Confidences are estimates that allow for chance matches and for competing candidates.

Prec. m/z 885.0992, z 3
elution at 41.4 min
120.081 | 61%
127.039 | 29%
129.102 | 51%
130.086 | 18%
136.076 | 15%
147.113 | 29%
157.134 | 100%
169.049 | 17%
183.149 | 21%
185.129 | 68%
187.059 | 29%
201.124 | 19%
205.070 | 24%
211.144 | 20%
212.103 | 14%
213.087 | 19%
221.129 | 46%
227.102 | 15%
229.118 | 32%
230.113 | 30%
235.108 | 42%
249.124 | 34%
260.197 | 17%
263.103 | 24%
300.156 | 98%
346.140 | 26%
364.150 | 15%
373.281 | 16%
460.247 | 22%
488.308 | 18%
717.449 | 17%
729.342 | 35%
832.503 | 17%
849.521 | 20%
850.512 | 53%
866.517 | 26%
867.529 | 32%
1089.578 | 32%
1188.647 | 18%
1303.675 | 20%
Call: ALDFTQNSESGSLDVDQETKDLLK 90%
PTMs: none
Mass error: -0.3 ppm
Share of listed intensity explained: 68%
Bond coverage: 10 of 23
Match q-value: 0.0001
Protein match: Ribosomal protein S17e (AA0117_g1326, A0A177DY93)
Protein positions: 90-113
Neutral mass: 2652.276 Da
Residues the ladder does not order: A1-L2, F4-L13, D16-E18, T19-K20
Peak annotations:
120.081 | 61% <imm. F>
127.039 | 29% <?>
129.102 | 51% <y1-18>
130.086 | 18% <y1-17>
136.076 | 15% <?>
147.113 | 29% <y1>
157.134 | 100% <a2>
169.049 | 17% <?>
183.149 | 21% <?>
185.129 | 68% <b2>
187.059 | 29% <?>
201.124 | 19% <int SL>
205.070 | 24% <?>
211.144 | 20% <?>
212.103 | 14% <int TQ-18>
213.087 | 19% <?>
221.129 | 46% <int FT-28>
227.102 | 15% <?>
229.118 | 32% <int LD>
230.113 | 30% <int TQ>
235.108 | 42% <int DF-28>
249.124 | 34% <int FT>
260.197 | 17% <y2>
263.103 | 24% <int DF>
300.156 | 98% <b3>
346.140 | 26% <int DFT-18>
364.150 | 15% <int DFT>
373.281 | 16% <y3>
460.247 | 22% <?>
488.308 | 18% <y4>
717.449 | 17% <y6>
729.342 | 35% <?>
832.503 | 17% <?>
849.521 | 20% <?>
850.512 | 53% <?>
866.517 | 26% <?>
867.529 | 32% <?>
1089.578 | 32% <y9>
1188.647 | 18% <y10>
1303.675 | 20% <y11>

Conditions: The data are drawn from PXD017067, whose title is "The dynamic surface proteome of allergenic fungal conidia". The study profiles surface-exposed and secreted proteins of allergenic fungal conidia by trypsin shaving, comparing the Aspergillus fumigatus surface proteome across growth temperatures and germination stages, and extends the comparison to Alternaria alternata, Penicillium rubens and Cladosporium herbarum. Sample conditions: organism: Alternaria alternata; material: resting conidia. Proteins were cut into peptides with trypsin. Data acquired on Q Exactive.